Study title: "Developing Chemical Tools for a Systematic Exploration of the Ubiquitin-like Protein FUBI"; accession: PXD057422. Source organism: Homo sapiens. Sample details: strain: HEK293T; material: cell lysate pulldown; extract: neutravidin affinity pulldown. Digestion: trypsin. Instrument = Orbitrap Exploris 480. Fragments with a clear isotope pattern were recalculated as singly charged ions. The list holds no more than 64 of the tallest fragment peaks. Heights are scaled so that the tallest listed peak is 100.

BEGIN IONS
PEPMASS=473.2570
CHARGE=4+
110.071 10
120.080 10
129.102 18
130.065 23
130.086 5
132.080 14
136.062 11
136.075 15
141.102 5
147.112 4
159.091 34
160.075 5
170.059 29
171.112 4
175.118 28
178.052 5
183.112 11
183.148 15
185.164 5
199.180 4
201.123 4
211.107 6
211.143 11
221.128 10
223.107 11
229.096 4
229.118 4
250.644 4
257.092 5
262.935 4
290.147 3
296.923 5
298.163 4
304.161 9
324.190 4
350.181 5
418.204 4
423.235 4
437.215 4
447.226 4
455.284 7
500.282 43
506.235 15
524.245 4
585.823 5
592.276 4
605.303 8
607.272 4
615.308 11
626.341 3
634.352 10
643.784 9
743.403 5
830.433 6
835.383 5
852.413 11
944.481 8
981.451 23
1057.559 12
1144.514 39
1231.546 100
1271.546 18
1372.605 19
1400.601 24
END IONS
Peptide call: [Delta:H(2)C(2)]-SVHSSVPLLNSKDPIDR
Probability: 0.85
Next best: anything else 0.15
Modifications: an acetaldehyde adduct on the N-terminus
Calculated monoisotopic mass: 1889.0007 Da
Mass error: -0.9 ppm
Explained intensity: 25%
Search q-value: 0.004
Residues whose order the peaks leave open: S1-H3, P14-I15
Peak identities:
H immonium: 110.071
y1: 175.118
y4²⁺: 250.644
y2: 290.147
b3: 350.181
y11³⁺: 423.235
b4: 437.215
y4: 500.282
b5-H2O: 506.235
b5: 524.245
y10²⁺: 585.823
b6-H2O: 605.303
y5: 615.308
y11²⁺: 634.352
y6: 743.403
y7: 830.433
y8: 944.481
y9: 1057.559